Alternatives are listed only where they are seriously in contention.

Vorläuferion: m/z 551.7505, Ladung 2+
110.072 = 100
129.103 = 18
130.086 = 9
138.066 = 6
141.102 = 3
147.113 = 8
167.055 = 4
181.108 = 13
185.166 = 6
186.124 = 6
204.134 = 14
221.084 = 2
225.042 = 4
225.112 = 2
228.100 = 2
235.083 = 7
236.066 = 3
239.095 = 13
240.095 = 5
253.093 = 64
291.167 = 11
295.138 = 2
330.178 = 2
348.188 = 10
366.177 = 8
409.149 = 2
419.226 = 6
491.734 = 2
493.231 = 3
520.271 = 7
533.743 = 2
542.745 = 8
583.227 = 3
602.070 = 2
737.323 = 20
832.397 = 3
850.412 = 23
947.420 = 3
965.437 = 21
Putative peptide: HDIGC[Carbamidomethyl]TAGSGK [confident, 99%]
Elemental formula: C43H71N15O17S
Monoisotopic mass: 1101.4873 Da
Observed mass: 1101.486 Da
Residues the ladder does not order: G4-C5
Marked peaks: 147.113 is y1+, 204.134 is y2+, 291.167 is y3+, 348.188 is y4+, 419.226 is y5+, 520.271 is y6+, 737.323 is y8+, 850.412 is y9+, 965.437 is y10+, 253.093 is b2+, 366.177 is b3+, 583.227 is b5+, 129.103 is y1-H2O+, 130.086 is y1-NH3+, 186.124 is y2-H2O+, 330.178 is y4-H2O+, 832.397 is y9-H2O+, 947.420 is y10-H2O+, 235.083 is b2-H2O+, 542.745 is precursor-H2O++, 110.072 is immonium H

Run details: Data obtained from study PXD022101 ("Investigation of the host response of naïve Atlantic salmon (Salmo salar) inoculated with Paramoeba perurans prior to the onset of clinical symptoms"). Taxonomy: Salmo salar. The sample: material: blood serum. Protease: trypsin. Note that the data were acquired on Q Exactive with HCD fragmentation.